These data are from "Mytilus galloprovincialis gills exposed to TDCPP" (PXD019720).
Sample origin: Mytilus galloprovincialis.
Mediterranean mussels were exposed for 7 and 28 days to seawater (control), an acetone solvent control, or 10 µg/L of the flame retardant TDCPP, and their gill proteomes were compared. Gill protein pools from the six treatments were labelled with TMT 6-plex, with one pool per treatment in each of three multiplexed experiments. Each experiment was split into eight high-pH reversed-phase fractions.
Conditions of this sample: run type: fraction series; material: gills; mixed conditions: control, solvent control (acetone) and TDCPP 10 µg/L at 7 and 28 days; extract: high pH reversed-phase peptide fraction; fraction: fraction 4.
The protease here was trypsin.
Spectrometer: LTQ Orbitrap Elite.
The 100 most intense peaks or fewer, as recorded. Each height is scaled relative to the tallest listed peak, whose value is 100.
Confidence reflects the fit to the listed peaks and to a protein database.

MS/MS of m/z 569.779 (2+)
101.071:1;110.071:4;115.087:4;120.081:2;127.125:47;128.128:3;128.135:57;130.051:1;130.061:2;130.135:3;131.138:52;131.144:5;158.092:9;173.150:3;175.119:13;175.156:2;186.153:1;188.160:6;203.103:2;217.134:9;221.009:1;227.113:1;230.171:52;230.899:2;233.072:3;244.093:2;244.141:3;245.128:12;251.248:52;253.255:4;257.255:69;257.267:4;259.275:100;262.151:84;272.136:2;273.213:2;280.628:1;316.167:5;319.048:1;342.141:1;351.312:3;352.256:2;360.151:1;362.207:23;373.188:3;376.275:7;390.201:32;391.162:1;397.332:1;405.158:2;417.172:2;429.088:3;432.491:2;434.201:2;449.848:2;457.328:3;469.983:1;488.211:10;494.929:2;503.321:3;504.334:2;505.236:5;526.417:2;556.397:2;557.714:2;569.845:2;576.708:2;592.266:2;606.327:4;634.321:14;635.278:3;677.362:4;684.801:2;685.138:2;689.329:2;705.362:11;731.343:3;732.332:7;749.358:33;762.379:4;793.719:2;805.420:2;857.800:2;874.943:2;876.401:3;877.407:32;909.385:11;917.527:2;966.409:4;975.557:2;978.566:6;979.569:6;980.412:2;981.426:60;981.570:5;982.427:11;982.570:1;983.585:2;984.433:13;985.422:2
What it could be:
- [TMT6plex]-C[Carbamidomethyl]PFAGDSR - 95%
Molecular formula: C45[13C]4H76N13[15N]O15S | Explained intensity: 54% | Bond coverage: 6 of 7 | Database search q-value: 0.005 | From protein: Peroxidase (MGAL_10B059459, A0A8B6GSJ9) | Location: 247-254 | Organism: Mytilus galloprovincialis | Residues whose order the peaks leave open: P2-F3
Peak labels: 120.08: imm F; 127.13: reporter ion; 128.13: reporter ion; 128.14: reporter ion; 130.14: reporter ion; 131.14: reporter ion; 131.14: reporter ion; 158.09: y1-NH3; 175.12: y1; 230.17: tag ion; 244.09: internal-AGD; 244.14: y2-H2O; 245.13: y2-NH3; 262.15: y2; 316.17: internal-PFA; 360.15: y3-NH3; 362.21: a1; 373.19: internal-PFAG; 390.20: b1; 391.16: internal-FAGD; 417.17: y4-NH3; 434.20: y4; 488.21: y5-NH3; 505.24: y5; 606.33: a3; 634.32: b3; 635.28: y6-NH3; 677.36: a4; 705.36: b4; 731.34: y7-H2O; 732.33: y7-NH3; 749.36: y7; 762.38: b5; 877.41: b6